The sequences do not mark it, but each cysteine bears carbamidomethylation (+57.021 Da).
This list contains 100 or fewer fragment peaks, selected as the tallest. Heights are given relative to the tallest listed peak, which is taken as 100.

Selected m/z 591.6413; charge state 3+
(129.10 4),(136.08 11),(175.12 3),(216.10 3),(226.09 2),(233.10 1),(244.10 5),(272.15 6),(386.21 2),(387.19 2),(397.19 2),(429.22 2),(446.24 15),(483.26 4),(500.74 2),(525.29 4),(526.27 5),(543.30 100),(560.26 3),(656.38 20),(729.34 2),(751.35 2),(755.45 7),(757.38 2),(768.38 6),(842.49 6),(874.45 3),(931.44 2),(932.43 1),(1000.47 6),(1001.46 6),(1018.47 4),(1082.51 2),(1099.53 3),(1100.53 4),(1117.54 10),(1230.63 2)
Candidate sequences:
* NEKPQGNYSVIPPSSR | 99%
PTMs: none
Chemical formula: C76H121N23O26
Precursor error: +9.4 ppm
Cleavages seen: 8 of 15
Species: Homo sapiens
Order taken from the database: N1-E2, K3-N7, P13-S15
Ion assignments: y5 (543.30), y6 (656.38), y4 (446.24), Y immonium (136.08), b10 (1117.54), y7 (755.45), y5^2 (272.15), y8 (842.49), b9-H2O (1000.47), b7 (768.38), y5-NH3 (526.27), b2 (244.10), y5-H2O (525.29), b9 (1018.47), int(EKPQ) (483.26), int(PQGNY) (560.26), y1 (175.12), a2 (216.10), b10-H2O (1099.53), b9-H2O^2 (500.74), y4-NH3 (429.22), b8 (931.44), int(PQGN) (397.19), b2-H2O (226.09), b7-NH3 (751.35), b11 (1230.63)

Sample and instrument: Sampled organism(s): Homo sapiens. The protease here was trypsin. Fragmentation type: HCD.